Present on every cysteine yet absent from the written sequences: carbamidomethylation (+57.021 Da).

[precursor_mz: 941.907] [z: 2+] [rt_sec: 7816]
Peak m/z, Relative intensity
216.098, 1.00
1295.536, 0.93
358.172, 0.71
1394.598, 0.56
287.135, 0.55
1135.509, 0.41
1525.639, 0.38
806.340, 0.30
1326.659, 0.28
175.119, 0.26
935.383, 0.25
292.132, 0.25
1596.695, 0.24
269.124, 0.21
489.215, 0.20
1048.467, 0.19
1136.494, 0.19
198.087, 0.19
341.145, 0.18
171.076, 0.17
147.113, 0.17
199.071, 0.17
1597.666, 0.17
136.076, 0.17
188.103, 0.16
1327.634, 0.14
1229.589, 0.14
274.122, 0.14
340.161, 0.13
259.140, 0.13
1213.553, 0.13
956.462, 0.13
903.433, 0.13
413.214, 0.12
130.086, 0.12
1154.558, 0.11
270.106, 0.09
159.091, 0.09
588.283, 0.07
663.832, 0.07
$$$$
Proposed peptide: NTAAMVCSLENRDECL [99%]
Modifications: only the fixed ones
Chemical formula: C73H123N23O29S3
Bond coverage: 10 of 15
Taxon: Homo sapiens
Observed mass: 1881.799 Da
Order not shown by the fragments: N1-T2, N11-E14, C15-L16
Peak annotations:
292.13 → y2
806.34 → y6
935.38 → y7
1048.47 → y8
1135.51 → y9
1295.54 → y10
1394.60 → y11
1525.64 → y12
1596.70 → y13
216.10 → b2
287.14 → b3
358.17 → b4
489.22 → b5
588.28 → b6
274.12 → y2-H2O
198.09 → b2-H2O
199.07 → b2-NH3
269.12 → b3-H2O
270.11 → b3-NH3
340.16 → b4-H2O
341.15 → b4-NH3
188.10 → a2
259.14 → a3

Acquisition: Species: Homo sapiens. Conditions of this sample: material: cell line; strain: JHOS2. Fragmentation type: HCD.